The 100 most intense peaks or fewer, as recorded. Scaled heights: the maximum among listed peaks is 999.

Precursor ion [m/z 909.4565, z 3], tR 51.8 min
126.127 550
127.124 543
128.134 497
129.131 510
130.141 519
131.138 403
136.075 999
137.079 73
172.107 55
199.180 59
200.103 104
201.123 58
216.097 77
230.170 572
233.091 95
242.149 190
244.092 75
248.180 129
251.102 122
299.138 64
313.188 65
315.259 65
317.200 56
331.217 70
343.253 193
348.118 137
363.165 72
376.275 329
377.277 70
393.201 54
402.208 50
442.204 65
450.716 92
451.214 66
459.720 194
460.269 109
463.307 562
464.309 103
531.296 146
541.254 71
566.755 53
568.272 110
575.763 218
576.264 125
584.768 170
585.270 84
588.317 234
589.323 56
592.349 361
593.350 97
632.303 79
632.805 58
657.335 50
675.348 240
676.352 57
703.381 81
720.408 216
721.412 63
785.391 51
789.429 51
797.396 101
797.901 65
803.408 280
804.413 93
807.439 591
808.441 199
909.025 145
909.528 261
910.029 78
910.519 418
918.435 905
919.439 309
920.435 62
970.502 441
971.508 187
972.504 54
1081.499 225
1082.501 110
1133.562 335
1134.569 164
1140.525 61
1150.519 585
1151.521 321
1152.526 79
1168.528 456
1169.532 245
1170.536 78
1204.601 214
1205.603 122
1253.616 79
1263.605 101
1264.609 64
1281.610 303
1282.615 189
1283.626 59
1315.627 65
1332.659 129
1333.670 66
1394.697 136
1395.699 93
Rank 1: (tmt)-TEAGSQDYSLLQAYYSQESK(tmt) - 99%
Molecular formula: C114[13C]8H186N26[15N]2O42
Calculated monoisotopic mass: 2725.3489 Da
Error: -0.4 ppm
Intensity explained: 82%
Bonds covered: 18 of 19
Source protein: Nonsense-mediated mRNA decay factor SMG8 (SMG8, Q8ND04)
Residues: 128-147
Protein's organism: Homo sapiens
Peak labels:
m/z 126.127: tag reporter
m/z 127.124: tag reporter
m/z 128.134: tag reporter
m/z 129.131: tag reporter
m/z 130.141: tag reporter
m/z 131.138: tag reporter
m/z 136.075: imm Y
m/z 137.079: imm Y isotope
m/z 172.107: internal QA-CO
m/z 200.103: internal QA
m/z 201.123: internal SL
m/z 216.097: internal SQ
m/z 230.170: tag ion
m/z 233.091: internal YS-H2O
m/z 242.149: internal LQ
m/z 244.092: internal QD
m/z 251.102: internal YS
m/z 313.188: internal LQA
m/z 331.217: b1
m/z 363.165: internal QAY
m/z 376.275: y1
m/z 377.277: y1 isotope
m/z 463.307: y2
m/z 464.309: y2 isotope
m/z 531.296: b3
m/z 588.317: b4
m/z 589.323: b4 isotope
m/z 592.349: y3
m/z 593.350: y3 isotope
m/z 657.335: b5-H2O
m/z 675.348: b5
m/z 676.352: b5 isotope
m/z 703.381: y4-NH3
m/z 720.408: y4
m/z 721.412: y4 isotope
m/z 785.391: b6-H2O
m/z 789.429: y5-H2O
m/z 803.408: b6
m/z 804.413: b6 isotope
m/z 807.439: y5
m/z 808.441: y5 isotope
m/z 918.435: b7
m/z 919.439: b7 isotope
m/z 920.435: b7 2nd isotope
m/z 970.502: y6
m/z 971.508: y6 isotope
m/z 972.504: y6 2nd isotope
m/z 1081.499: b8
m/z 1082.501: b8 isotope
m/z 1133.562: y7
m/z 1134.569: y7 isotope
m/z 1150.519: b9-H2O
m/z 1151.521: b9-H2O isotope
m/z 1152.526: b9-H2O 2nd isotope
m/z 1168.528: b9
m/z 1169.532: b9 isotope
m/z 1170.536: b9 2nd isotope
m/z 1204.601: y8
m/z 1205.603: y8 isotope
m/z 1253.616: a10
m/z 1263.605: b10-H2O
m/z 1264.609: b10-H2O isotope
m/z 1281.610: b10
m/z 1282.615: b10 isotope
m/z 1283.626: b10 2nd isotope
m/z 1315.627: y9-NH3
m/z 1332.659: y9
m/z 1333.670: y9 isotope
m/z 1394.697: b11
m/z 1395.699: b11 isotope

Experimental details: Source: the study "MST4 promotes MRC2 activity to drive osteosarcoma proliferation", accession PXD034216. The sample material stems from Homo sapiens. Sample details: strain: SaOS-2; material: osteosarcoma cells; tmt mix: MST4 overexpression and empty vector control, three replicates each. The proteins underwent trypsin digestion. The instrument in this experiment was Orbitrap Fusion; ions were fragmented by HCD.